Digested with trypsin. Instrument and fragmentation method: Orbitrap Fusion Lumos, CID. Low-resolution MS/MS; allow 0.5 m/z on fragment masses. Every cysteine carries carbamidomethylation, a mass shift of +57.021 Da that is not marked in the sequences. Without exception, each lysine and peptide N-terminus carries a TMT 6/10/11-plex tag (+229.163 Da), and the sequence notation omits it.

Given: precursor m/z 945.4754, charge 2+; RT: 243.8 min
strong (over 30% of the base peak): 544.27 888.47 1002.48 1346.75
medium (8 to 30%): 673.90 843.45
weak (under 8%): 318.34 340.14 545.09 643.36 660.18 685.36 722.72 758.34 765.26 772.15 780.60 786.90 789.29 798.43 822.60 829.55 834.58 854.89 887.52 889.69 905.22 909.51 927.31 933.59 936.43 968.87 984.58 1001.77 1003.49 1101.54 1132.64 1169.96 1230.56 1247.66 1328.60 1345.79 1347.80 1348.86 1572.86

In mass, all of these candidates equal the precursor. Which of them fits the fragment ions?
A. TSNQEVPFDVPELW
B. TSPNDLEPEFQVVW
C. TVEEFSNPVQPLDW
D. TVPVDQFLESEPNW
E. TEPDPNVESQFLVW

Choice A, TSNQEVPFDVPELW.

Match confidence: secure, 99%
Peak labels:
  318.34 y2
  544.27 y4
  545.09 y4 isotope
  673.90 b10(2+)
  758.34 y6
  789.29 b5
  843.45 b13(2+)
  887.52 y7-H2O
  888.47 b6
  936.43 parent-H2O(2+)
  1002.48 y8
  1003.49 y8 isotope
  1101.54 y9
  1132.64 b8
  1247.66 b9
  1346.75 b10
  1347.80 b10 isotope
  1572.86 b12